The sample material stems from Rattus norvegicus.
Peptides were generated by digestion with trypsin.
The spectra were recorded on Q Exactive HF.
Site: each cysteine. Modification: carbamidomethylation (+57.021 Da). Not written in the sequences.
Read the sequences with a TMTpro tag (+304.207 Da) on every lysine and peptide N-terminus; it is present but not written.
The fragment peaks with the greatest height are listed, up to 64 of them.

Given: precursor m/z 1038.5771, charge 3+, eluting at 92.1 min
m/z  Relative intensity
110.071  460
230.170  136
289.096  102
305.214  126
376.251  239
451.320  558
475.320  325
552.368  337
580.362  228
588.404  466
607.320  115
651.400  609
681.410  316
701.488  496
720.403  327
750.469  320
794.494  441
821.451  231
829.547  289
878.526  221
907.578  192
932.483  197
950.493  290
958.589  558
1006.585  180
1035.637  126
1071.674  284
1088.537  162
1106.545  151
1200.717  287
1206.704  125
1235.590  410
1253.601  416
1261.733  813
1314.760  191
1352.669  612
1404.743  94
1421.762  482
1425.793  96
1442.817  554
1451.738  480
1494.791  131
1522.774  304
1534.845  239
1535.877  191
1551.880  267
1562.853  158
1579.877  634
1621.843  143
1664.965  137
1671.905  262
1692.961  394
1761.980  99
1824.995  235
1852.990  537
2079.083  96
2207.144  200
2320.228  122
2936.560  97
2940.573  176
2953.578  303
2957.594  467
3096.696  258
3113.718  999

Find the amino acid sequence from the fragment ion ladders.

Precursor at m/z 1038.5771 and 3+, hence neutral mass 3112.709 Da.

In the y series, reading runs from the C-terminus and begins at water plus a proton (19.018):
y1 451.320: +432.302 = K(+304.21)
y2 552.368: +101.048 = T
y3 681.410: +129.042 = E
y4 794.494: +113.084 = L/I
y5 907.578: +113.084 = L/I
y6 1035.637: +128.059 = Q
y8 1261.733: +226.096 = possibly E + P
y9 1421.762: +160.029 = C(+57.02)
y10 1534.845: +113.083 = L/I
y11 1671.905: +137.060 = H
Last y -> MH+ (whole peptide): 1441.81 = a gap that this step does not resolve

With a proton (1.007) as the starting point, the b ladder from the N-terminus reads:
b1 376.251: +375.244 = A with the terminal +304.21
b2 475.320: +99.069 = V
b3 588.404: +113.084 = L/I
b4 701.488: +113.084 = L/I
b5 829.547: +128.059 = Q
b6 958.589: +129.042 = E
b7 1071.674: +113.085 = L/I
b8 1200.717: +129.043 = E
b9 1314.760: +114.043 = N
b10 1442.817: +128.057 = Q
b11 1579.877: +137.060 = H
b12 1692.961: +113.084 = L/I
b13 1852.990: +160.029 = C(+57.02)
b15 2079.083: +226.093 = possibly E + P
b16 2207.144: +128.061 = Q
b17 2320.228: +113.084 = L/I

Partial sequence: AVLLQELENQHLC<226.093>QLLETK. L is written for L/I.

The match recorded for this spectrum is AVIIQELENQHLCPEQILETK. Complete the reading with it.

226.093: PE, 226.095 by calculation
The peptide's calculated mass is 3112.709 Da.

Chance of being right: 99%
Peaks accounted for: 110.071 immonium H; 305.214 whole tag; 376.251 b1; 451.320 y1; 475.320 b2; 552.368 y2; 588.404 b3; 681.410 y3; 701.488 b4; 794.494 y4; 829.547 b5; 907.578 y5; 958.589 b6; 1035.637 y6; 1071.674 b7; 1200.717 b8; 1261.733 y8; 1314.760 b9; 1404.743 y9-NH3; 1421.762 y9; 1425.793 b10-NH3; 1442.817 b10; 1534.845 y10; 1551.880 a11; 1562.853 b11-NH3; 1579.877 b11; 1664.965 a12; 1671.905 y11; 1692.961 b12; 1824.995 a13; 1852.990 b13; 2079.083 b15; 2207.144 b16; 2320.228 b17; 3113.718 precursor